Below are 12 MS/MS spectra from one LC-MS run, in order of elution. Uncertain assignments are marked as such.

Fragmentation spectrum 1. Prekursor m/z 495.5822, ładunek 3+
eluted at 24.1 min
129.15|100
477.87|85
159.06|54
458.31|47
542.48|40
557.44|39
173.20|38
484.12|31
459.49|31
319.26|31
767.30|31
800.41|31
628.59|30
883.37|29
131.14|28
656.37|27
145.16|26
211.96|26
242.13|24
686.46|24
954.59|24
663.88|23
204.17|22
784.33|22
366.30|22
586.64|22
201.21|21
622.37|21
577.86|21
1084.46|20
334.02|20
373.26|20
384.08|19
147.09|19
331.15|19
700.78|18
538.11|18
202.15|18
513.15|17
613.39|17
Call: ASATAEAVQVTHN[Deamidated]GK (confidence 0.98)
Chemical formula: C61H101N19O24 | Neutral mass: 1483.725 Da | Residues the ladder does not order: A1-S2, T11-H12
Assignments:
  129.15 y1-H2O
  131.14 a2
  147.09 y1
  159.06 b2
  204.17 y2
  319.26 y3
  331.15 b4
  477.87 y9²⁺
  513.15 b6-H2O
  542.48 y10²⁺
  557.44 y5
  577.86 y11²⁺
  628.59 y12²⁺
  656.37 y6
  663.88 y13²⁺
  784.33 y7
  883.37 y8
  954.59 y9

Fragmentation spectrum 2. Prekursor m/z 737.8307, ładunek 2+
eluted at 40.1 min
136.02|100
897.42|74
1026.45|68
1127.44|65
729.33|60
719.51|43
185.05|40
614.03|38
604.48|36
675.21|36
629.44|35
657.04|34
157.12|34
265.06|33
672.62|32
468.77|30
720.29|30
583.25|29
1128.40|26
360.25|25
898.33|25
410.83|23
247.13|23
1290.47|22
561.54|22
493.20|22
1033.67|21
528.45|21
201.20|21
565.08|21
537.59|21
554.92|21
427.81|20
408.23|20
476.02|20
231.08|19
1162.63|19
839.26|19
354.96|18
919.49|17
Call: LAYTETC[Carbamidomethyl]VEC[Carbamidomethyl]TK (confidence 0.99)
Chemical formula: C61H99N15O23S2 | Neutral mass: 1473.647 Da | Peptide ends: one end was not made by the enzyme | Residues the ladder does not order: L1-A2, T6-C7, V8-E9, C10-K12
Assignments:
  136.02 Imm-Y
  157.12 a2
  185.05 b2
  231.08 y2-NH3
  408.23 y3
  839.26 b7
  897.42 y7
  898.33 y7 isotope
  1026.45 y8
  1127.44 y9
  1128.40 y9 isotope
  1290.47 y10

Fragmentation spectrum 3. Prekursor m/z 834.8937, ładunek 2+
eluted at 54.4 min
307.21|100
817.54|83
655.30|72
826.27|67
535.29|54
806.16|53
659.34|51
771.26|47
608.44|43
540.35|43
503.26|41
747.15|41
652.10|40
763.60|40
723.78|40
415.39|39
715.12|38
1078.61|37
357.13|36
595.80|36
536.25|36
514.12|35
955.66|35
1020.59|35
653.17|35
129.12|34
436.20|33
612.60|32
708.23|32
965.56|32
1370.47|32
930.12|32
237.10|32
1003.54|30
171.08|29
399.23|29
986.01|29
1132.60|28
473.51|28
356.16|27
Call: unidentified
Neutral mass: 1667.773 Da

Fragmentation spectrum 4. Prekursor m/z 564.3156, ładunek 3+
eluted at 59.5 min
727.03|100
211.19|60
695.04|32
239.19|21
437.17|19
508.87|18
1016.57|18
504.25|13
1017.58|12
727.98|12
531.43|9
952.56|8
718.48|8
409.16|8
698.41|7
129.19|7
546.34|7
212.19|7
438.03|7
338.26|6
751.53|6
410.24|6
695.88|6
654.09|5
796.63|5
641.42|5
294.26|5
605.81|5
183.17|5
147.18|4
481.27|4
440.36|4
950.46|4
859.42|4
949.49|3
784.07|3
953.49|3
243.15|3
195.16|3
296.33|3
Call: [Delta:H(2)C(2)]-VLGNAGHPSSLKPIM[Oxidation]K (confidence 0.80)
Neutral mass: 1689.925 Da
Assignments:
  129.19 y1-H2O
  147.18 y1
  211.19 a2
  239.19 b2
  294.26 y2
  296.33 b3
  338.26 b7²⁺
  481.27 b5
  504.25 y4
  508.87 y9²⁺
  605.81 y11²⁺
  641.42 y12²⁺
  698.41 y13²⁺
  727.03 y14²⁺
  859.42 b9
  1016.57 y9
  1017.58 y9 isotope

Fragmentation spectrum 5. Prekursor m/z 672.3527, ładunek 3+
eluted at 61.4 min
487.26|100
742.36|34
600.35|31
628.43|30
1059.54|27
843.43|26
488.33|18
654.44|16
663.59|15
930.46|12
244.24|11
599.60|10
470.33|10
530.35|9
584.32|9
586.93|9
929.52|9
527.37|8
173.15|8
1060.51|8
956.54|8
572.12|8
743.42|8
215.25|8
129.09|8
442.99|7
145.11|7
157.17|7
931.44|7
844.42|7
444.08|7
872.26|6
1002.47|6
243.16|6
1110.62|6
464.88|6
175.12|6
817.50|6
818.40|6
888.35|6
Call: ATNSEK[Carbamidomethyl]EIELTAALPSQR (confidence 0.35); [Carbamidomethyl]-ATNSEKEIELTAALPSQR (confidence 0.10); ATNSEKE[Carbamidomethyl]IELTAALPSQR (confidence 0.10); ATNSE[Carbamidomethyl]KEIELTAALPSQR (confidence 0.10)
Localization is not certain.
Neutral mass: 2014.036 Da
Assignments (first sequence):
  145.11 a2
  157.17 y1-H2O
  173.15 b2
  175.12 y1
  244.24 y4²⁺
  487.26 y4
  488.33 y4 isotope
  530.35 b9²⁺
  586.93 b10²⁺
  599.60 y11²⁺
  600.35 y5
  628.43 b11-H2O²⁺
  654.44 y6-NH3
  742.36 y7
  743.42 y7 isotope
  817.50 b7
  843.43 y8
  844.42 y8 isotope
  930.46 b8
  931.44 b8 isotope
  956.54 y9
  1059.54 b9
  1060.51 b9 isotope

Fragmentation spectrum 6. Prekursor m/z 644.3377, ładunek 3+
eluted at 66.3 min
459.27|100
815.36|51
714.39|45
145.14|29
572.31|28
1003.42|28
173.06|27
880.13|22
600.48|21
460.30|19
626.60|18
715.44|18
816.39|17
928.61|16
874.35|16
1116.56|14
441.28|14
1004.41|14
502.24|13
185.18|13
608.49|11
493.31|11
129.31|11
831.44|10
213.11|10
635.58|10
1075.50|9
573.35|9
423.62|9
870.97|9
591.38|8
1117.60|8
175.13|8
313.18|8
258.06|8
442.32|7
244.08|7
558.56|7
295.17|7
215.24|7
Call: ATN[Deamidated]SEKEIELTAALPSQK (confidence 0.85)
Chemical formula: C82H139N21O32 | Neutral mass: 1929.991 Da | Residues the ladder does not order: A1-T2, N3-I8, P15-K18
Assignments:
  145.14 a2
  173.06 b2
  258.06 y2-NH3
  313.18 y6-H2O²⁺
  441.28 y4-H2O
  459.27 y4
  460.30 y4 isotope
  493.31 b9-H2O²⁺
  502.24 b9²⁺
  558.56 b10²⁺
  572.31 y5
  573.35 y5 isotope
  600.48 b11-H2O²⁺
  714.39 y7
  715.44 y7 isotope
  815.36 y8
  816.39 y8 isotope
  870.97 y16-H2O²⁺
  874.35 b8
  880.13 y16²⁺
  928.61 y9
  1003.42 b9
  1004.41 b9 isotope
  1116.56 b10
  1117.60 b10 isotope

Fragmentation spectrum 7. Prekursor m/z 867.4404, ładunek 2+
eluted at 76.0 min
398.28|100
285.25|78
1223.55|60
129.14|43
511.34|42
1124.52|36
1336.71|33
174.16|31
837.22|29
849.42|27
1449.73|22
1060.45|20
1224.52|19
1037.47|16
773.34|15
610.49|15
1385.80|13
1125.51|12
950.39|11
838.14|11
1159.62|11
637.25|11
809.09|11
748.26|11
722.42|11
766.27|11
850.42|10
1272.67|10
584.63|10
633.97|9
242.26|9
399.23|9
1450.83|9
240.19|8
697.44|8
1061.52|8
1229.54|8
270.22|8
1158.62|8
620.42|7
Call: [Carbamidomethyl]-VQLIVSSIAENDNM[Oxidation]K (confidence 0.75)
Neutral mass: 1732.866 Da
Assignments:
  129.14 a1
  285.25 b2
  398.28 b3
  399.23 b3 isotope
  511.34 b4
  610.49 b5
  620.42 y5-NH3
  637.25 y5
  697.44 b6
  748.26 y6-H2O
  766.27 y6
  837.22 y7
  838.14 y7 isotope
  950.39 y8
  1037.47 y9
  1124.52 y10
  1125.51 y10 isotope
  1223.55 y11
  1224.52 y11 isotope
  1336.71 y12
  1449.73 y13
  1450.83 y13 isotope

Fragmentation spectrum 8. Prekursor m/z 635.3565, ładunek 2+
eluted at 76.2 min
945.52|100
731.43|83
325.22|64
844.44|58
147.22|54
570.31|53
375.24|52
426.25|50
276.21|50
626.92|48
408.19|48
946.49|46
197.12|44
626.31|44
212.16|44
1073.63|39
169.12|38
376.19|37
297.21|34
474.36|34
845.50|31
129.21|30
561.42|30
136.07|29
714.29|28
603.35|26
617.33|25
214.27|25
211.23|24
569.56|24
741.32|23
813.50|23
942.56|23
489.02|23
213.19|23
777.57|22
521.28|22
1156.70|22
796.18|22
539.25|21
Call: [Delta:H(2)C(2)]-LGQTLQEVVEK (confidence 0.90)
Neutral mass: 1268.698 Da | Residues the ladder does not order: L1-G2
Assignments:
  129.21 y1-H2O
  147.22 y1
  169.12 a2
  197.12 b2
  276.21 y2
  297.21 a3
  325.22 b3
  375.24 y3
  408.19 b4-H2O
  426.25 b4
  474.36 y4
  521.28 b5-H2O
  539.25 b5
  603.35 y5
  626.31 p-H2O²⁺
  731.43 y6
  844.44 y7
  845.50 y7 isotope
  945.52 y8
  946.49 y8 isotope
  1073.63 y9

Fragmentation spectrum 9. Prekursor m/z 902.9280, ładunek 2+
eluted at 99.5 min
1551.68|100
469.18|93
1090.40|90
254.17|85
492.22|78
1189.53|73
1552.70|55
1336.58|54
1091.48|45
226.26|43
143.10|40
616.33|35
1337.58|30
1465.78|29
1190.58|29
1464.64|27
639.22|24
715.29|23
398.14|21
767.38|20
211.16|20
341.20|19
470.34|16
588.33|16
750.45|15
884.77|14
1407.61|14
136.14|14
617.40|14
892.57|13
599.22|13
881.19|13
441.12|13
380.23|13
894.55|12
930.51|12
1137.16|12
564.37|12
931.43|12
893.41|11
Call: [Delta:H(2)C(2)]-VQSGAFVC[Carbamidomethyl]YQFPGYR (confidence 0.85)
Neutral mass: 1803.841 Da | Residues the ladder does not order: V1-Q2, P12-R15
Assignments:
  136.14 Imm-Y
  226.26 a2
  254.17 b2
  341.20 b3
  380.23 b4-H2O
  398.14 b4
  441.12 a5
  469.18 b5
  470.34 b5 isotope
  492.22 y4
  588.33 a6
  599.22 b6-NH3
  616.33 b6
  617.40 b6 isotope
  639.22 y5
  715.29 b7
  767.38 y6
  930.51 y7
  1090.40 y8
  1091.48 y8 isotope
  1189.53 y9
  1190.58 y9 isotope
  1336.58 y10
  1337.58 y10 isotope
  1407.61 y11
  1464.64 y12
  1465.78 y12 isotope
  1551.68 y13
  1552.70 y13 isotope

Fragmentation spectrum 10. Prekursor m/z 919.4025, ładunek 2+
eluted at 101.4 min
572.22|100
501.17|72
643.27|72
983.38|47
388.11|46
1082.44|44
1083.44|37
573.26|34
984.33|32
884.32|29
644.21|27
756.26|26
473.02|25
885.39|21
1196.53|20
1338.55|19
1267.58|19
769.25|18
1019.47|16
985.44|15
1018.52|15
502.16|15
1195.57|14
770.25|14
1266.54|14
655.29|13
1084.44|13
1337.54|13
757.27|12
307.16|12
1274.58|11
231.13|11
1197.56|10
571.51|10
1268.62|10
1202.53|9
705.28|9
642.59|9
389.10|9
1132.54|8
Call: [Formyl]-DDEIAALVVDNGSGM[Oxidation]C[Carbamidomethyl]K (confidence 0.85)
Chemical formula: C73H120N20O31S2 | Neutral mass: 1836.790 Da | Residues the ladder does not order: D1-E3, G12-M15, C16-K17
Assignments:
  231.13 a2
  307.16 y2
  388.11 b3
  389.10 b3 isotope
  501.17 b4
  502.16 b4 isotope
  572.22 b5
  573.26 b5 isotope
  643.27 b6
  644.21 b6 isotope
  655.29 y6
  756.26 b7
  757.27 b7 isotope
  769.25 y7
  884.32 y8
  885.39 y8 isotope
  983.38 y9
  984.33 y9 isotope
  1082.44 y10
  1083.44 y10 isotope
  1195.57 y11
  1266.54 y12
  1337.54 y13

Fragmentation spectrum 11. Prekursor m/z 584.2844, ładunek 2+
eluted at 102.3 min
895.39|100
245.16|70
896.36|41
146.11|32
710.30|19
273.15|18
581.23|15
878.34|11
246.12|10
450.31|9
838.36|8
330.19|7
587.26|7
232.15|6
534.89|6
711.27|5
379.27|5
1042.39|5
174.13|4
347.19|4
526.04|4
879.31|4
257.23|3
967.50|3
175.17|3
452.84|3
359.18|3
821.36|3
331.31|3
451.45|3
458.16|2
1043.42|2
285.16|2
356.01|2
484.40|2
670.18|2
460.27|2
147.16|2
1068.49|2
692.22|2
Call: [Delta:H(2)C(2)]-VFGQEMAFGR (confidence 0.75)
Neutral mass: 1166.554 Da
Assignments:
  232.15 y2
  245.16 a2
  273.15 b2
  330.19 b3
  379.27 y3
  450.31 y4
  451.45 y4 isotope
  458.16 b4
  581.23 y5
  587.26 b5
  692.22 y6-H2O
  710.30 y6
  711.27 y6 isotope
  821.36 y7-NH3
  838.36 y7
  878.34 y8-NH3
  879.31 y8-NH3 isotope
  895.39 y8
  896.36 y8 isotope
  1042.39 y9
  1043.42 y9 isotope

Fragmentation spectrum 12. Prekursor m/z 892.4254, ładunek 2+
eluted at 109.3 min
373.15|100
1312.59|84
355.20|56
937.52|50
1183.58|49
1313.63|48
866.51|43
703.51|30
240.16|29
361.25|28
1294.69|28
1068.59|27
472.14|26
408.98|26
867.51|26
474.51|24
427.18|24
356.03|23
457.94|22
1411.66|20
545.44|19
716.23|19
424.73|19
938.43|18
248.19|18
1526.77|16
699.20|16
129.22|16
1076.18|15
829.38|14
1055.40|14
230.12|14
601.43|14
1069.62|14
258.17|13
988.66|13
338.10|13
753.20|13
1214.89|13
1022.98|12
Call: [Acetyl]-TNDVEDMAYSAALLTK (confidence 0.70)
Neutral mass: 1782.836 Da
Assignments:
  230.12 a2 or y2-H2O
  240.16 b2-H2O
  248.19 y2
  258.17 b2
  355.20 b3-H2O
  361.25 y3
  373.15 b3
  424.73 y8-H2O²⁺
  472.14 b4
  474.51 y4
  545.44 y5
  601.43 b5
  699.20 b6-NH3
  703.51 y7
  716.23 b6
  829.38 b7-H2O
  866.51 y8
  867.51 y8 isotope
  937.52 y9
  938.43 y9 isotope
  1068.59 y10
  1069.62 y10 isotope
  1183.58 y11
  1294.69 y12-H2O
  1312.59 y12
  1313.63 y12 isotope
  1411.66 y13
  1526.77 y14

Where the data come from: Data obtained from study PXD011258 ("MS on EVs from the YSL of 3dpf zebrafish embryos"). This sample is of Danio rerio origin. Sample conditions: material: extracellular vesicles. Peptides were generated by digestion with trypsin. Instrument: LTQ Orbitrap, HCD. Fragment tolerance: 0.5 m/z.